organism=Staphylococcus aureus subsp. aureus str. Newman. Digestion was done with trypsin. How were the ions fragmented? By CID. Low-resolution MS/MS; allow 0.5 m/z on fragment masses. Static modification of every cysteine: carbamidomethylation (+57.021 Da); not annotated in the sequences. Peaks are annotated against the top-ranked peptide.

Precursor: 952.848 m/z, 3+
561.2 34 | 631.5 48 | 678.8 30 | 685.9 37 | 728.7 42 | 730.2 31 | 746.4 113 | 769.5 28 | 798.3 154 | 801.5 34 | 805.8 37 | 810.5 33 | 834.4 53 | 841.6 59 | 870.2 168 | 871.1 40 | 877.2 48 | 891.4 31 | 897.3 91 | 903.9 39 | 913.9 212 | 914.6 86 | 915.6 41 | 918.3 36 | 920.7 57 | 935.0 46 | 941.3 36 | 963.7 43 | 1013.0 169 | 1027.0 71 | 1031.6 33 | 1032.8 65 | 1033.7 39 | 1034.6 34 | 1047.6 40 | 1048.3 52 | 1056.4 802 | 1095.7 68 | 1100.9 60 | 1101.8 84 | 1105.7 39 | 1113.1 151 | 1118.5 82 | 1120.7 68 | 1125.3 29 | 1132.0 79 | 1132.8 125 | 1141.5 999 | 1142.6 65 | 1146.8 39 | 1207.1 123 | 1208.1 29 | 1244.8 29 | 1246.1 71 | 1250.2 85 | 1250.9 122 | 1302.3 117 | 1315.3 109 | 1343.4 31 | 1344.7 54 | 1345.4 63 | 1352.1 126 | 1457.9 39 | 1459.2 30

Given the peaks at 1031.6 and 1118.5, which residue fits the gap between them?
That is a gap of 86.9, so it matches serine (S) (residue mass 87.0).

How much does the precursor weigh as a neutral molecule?
In daltons, 2855.522, from (m/z − 1.00728) × 3.

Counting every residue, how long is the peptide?
27 residues in total.

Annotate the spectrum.
b7 (746.4), y14++ (798.3), y15++ (841.6), y16++ (870.2), y17++ (913.9), y8 (920.7), y19++ (1013.0), b10 (1031.6), y20++ (1056.4), y21++ (1113.1), b11 (1118.5), y22++ (1141.5), y10 (1146.8), y23++ (1207.1), y24++ (1250.2), b25++ (1302.3), b26++ (1352.1), y13 (1457.9)

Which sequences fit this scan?
DLESMGISVVSGSHPLTLLDNNPIIVK[+8.0142]
Confidence in the match: 0.99

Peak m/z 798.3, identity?
The ion y14++ gives the peak at m/z 798.3; it corresponds to the last 14 residues (HPLTLLDNNPIIVK), charge 2+.

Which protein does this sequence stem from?
UDP-N-acetylmuramoylalanine--D-glutamate ligase (murD, A6QG83), residues 51 to 77.